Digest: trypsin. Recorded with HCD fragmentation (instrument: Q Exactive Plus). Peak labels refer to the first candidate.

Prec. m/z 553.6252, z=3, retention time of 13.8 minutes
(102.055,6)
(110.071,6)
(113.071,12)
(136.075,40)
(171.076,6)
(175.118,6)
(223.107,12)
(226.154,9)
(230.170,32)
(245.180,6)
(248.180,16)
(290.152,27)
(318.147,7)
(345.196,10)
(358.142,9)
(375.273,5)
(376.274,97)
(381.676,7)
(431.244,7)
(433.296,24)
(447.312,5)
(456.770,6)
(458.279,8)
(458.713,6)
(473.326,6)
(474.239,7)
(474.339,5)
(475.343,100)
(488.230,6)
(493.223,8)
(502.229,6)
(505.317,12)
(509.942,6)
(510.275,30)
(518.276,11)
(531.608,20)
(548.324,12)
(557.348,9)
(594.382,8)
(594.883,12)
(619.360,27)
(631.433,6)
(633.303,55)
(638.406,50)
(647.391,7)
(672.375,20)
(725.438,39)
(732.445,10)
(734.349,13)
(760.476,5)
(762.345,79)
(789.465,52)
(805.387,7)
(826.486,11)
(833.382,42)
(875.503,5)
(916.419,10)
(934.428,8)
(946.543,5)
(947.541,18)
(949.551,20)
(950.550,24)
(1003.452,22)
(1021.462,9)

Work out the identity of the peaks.
376.274 y1 +K[TMT6plex], 475.343 y2 +V, 638.406 y3 +Y, 725.438 y4 +S, 826.486 y5 +T, 431.244 b2 +[TMT6plex]-SN, 518.276 b3 +S, 633.303 b4 +D, 762.345 b5 +E, 833.382 b6 +A, 934.428 b7 +T, 1021.462 b8 +S, 916.419 b7-H2O, 1003.452 b8-H2O, 734.349 a5, 805.387 a6, 102.055 immonium E, 136.075 immonium Y, 230.170 intact tag

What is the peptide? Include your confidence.
[TMT6plex]-SNSDEATSYVK[TMT6plex] (very high)

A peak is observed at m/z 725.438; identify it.
mz=725.438; ion=y4; description=the last 4 residues (SYVK), charge 1+